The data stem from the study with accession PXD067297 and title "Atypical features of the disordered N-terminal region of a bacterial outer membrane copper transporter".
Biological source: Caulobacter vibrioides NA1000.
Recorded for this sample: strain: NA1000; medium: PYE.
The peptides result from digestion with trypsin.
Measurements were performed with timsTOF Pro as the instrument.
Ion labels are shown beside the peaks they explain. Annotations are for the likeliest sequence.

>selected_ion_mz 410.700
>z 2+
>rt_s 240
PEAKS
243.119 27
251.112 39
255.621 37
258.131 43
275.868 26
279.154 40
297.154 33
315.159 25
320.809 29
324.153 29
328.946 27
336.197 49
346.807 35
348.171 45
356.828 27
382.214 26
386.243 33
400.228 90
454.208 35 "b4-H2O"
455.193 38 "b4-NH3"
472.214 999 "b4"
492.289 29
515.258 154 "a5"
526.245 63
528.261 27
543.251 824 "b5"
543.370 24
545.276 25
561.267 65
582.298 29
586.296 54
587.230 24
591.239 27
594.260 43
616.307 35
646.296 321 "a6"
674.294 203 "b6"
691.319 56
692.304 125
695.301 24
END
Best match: AREDAMK
Confidence: 0.45
Also possible: something unlisted (prob. 0.55)
Observed mass: 819.385 Da